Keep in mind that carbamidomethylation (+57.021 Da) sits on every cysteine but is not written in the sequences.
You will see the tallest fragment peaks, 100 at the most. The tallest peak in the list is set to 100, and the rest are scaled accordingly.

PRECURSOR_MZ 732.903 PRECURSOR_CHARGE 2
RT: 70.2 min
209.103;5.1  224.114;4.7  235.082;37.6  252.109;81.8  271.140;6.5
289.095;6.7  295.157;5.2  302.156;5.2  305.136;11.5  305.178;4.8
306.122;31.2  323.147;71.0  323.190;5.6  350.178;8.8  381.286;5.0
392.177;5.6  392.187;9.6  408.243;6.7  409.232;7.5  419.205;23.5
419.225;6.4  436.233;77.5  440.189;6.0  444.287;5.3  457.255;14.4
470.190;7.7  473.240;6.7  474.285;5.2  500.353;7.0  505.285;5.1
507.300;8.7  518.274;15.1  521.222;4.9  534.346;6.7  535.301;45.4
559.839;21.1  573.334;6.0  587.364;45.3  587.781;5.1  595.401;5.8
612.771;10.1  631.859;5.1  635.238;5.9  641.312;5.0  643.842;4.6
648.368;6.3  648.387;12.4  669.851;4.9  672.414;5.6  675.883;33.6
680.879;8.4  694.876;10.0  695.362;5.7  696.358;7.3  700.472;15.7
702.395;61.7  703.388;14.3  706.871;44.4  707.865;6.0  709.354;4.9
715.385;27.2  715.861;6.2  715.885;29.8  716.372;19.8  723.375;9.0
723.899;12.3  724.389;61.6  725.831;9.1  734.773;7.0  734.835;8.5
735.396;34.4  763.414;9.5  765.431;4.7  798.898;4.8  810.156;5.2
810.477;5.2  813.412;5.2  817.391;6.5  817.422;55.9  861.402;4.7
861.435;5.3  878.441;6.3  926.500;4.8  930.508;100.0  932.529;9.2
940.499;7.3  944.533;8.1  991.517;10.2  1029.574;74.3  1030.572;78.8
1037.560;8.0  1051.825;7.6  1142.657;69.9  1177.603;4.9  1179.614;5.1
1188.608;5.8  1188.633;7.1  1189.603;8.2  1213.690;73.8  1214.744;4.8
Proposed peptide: NHALVIDDLWIR
Match confidence: likely, 65%
Other contenders: NHALIVDDLWIR (long shot, 10%)
Fragment assignments (top candidate): {"209.103": "internal HA", "224.114": "a2", "235.082": "b2-NH3", "252.109": "b2", "295.157": "a3", "305.136": "b3-H2O", "306.122": "b3-NH3", "323.147": "b3", "419.205": "b4-NH3", "436.233": "b4", "457.255": "y3-NH3", "474.285": "y3", "518.274": "b5-NH3", "535.301": "b5", "587.364": "y4", "648.387": "b6", "675.883": "y11^2+", "702.395": "y5", "723.899": "p-H2O^2+", "724.389": "p-NH3^2+", "763.414": "b7", "817.422": "y6", "861.402": "b8-NH3", "878.441": "b8", "930.508": "y7", "991.517": "b9", "1029.574": "y8", "1030.572": "y8 iso1", "1142.657": "y9", "1177.603": "b10", "1213.690": "y10"}

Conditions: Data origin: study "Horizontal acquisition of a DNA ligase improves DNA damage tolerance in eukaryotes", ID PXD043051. Sample species: Adineta vaga. The sample: material: whole animal soluble protein extract. The protein sample was treated with trypsin for digestion. Instrument used: timsTOF Pro.